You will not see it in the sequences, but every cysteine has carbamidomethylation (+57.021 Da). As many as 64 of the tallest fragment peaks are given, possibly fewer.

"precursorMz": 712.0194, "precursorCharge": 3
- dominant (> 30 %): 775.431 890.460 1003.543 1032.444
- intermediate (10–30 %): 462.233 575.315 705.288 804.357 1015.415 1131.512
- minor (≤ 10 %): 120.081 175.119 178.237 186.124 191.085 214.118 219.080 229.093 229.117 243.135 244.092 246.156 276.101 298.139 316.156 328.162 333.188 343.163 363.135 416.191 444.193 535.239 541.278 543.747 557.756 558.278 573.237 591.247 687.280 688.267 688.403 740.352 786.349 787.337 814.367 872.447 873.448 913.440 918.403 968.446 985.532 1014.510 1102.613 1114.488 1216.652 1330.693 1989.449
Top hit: M(ox)AGSVENVNNVLDSLLESAR
Probability: 0.99
Mods: oxidation on M1 | Elemental formula: C87H148N26O34S | Calculated mass: 2133.0372 Da | Precursor mass error: -0.4 ppm | Share of listed intensity explained: 94% | Backbone bonds with an ion: 17 of 19 | Neutral mass: 2133.036 Da
Marked peaks: 175.119: y1 +R; 246.156: y2 +A; 333.188: y3 +S; 462.233: y4 +E; 575.315: y5 +L; 688.403: y6 +L; 775.431: y7 +S; 890.460: y8 +D; 1003.543: y9 +L; 1102.613: y10 +V; 1216.652: y11 +N; 1330.693: y12 +N; 219.080: b2 +M(ox)A; 276.101: b3 +G; 363.135: b4 +S; 591.247: b6 +VE; 705.288: b7 +N; 804.357: b8 +V; 918.403: b9 +N; 1032.444: b10 +N; 1131.512: b11 +V; 872.447: y8-H2O; 985.532: y9-H2O; 444.193: b5-H2O; 573.237: b6-H2O; 687.280: b7-H2O; 688.267: b7-NH3; 786.349: b8-H2O; 787.337: b8-NH3; 968.446: b10-CH4SO; 1015.415: b10-NH3; 1114.488: b11-NH3; 191.085: a2; 186.124: internal-NV-CO; 214.118: internal-NV; 229.093: internal-NN; 229.117: internal-VE; 243.135: internal-LE; 244.092: internal-EN; 328.162: internal-NVN; 343.163: internal-VEN

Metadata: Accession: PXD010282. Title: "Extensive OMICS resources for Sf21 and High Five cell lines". The study's record names Spodoptera frugiperda and Trichoplusia ni. Experimental condition: strain: High Five; material: cells; extract: tryptic peptides, high pH reversed-phase prefractionated; method: MaxQuant Andromeda peak list, HCD FTMS. The proteins were cleaved with trypsin. Charge deconvolution was applied to those fragments whose charge was readable.